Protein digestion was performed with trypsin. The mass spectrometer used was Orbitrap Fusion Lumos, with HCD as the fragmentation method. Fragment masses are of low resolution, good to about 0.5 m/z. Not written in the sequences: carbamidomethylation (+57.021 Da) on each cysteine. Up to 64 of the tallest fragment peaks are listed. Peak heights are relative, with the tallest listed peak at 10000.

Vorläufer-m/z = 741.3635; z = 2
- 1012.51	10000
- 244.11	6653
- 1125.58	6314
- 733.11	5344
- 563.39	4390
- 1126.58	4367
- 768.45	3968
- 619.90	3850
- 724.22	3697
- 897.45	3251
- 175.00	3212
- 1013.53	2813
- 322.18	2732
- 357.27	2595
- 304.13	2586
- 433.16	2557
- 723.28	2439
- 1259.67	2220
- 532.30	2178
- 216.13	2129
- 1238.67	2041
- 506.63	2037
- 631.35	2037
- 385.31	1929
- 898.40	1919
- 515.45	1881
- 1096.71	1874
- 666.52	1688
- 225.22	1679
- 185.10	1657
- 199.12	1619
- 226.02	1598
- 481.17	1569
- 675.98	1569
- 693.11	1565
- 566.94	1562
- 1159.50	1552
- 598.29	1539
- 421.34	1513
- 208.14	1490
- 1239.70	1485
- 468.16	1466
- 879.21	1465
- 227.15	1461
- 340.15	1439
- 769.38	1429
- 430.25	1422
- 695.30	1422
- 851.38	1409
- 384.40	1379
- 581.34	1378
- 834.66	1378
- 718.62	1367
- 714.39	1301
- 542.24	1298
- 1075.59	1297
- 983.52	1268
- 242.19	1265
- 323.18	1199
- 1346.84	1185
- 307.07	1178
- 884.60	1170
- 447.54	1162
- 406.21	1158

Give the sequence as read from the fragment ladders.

Precursor m/z 741.3635 at 2+ works out to 1480.712 Da neutral mass.

y ions, from the C-terminus, starting at water plus a proton (19.018):
y1 175.00: +155.98 = R
y2 304.13: +129.13 = E
y3 433.16: +129.03 = E
y4 532.30: +99.14 = V
y5 631.35: +99.05 = V
y6 768.45: +137.10 = H
y7 897.45: +129.00 = E
y8 1012.51: +115.06 = D
y9 1125.58: +113.07 = L/I
y10 1238.67: +113.09 = L/I
From: last y ion; to: whole peptide (MH+); difference: 243.05 = tentatively D + K/Q, or E + N, or G + W, or R + S, order unknown

b series (read from the N-terminus; start 1.007, a proton):
b2 244.11: +243.10 = tentatively D + K/Q, or E + N, or G + W, or R + S, order unknown
b3 357.27: +113.16 = L/I
b? 714.39: +357.12 = an unassigned stretch
b? 851.38: +136.99 = H

Sequence with mass gaps: [243.10]LLDEHVVEER. Read L as L or I.

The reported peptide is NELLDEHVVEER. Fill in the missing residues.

243.10 Da is NE, whose residues add up to 243.086.
The peptide's calculated mass is 1480.716 Da.

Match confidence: firm
Fragment matches:
- y1, 175.00
- a2, 216.13
- b2, 244.11
- y2, 304.13
- b3-17, 340.15
- b3, 357.27
- y3, 433.16
- y4, 532.30
- y9^2, 563.39
- y10^2, 619.90
- y5, 631.35
- b6, 714.39
- y6, 768.45
- y6 iso1, 769.38
- b7, 851.38
- y7, 897.45
- y7 iso1, 898.40
- y8, 1012.51
- y8 iso1, 1013.53
- y9, 1125.58
- y9 iso1, 1126.58
- y10, 1238.67
- y10 iso1, 1239.70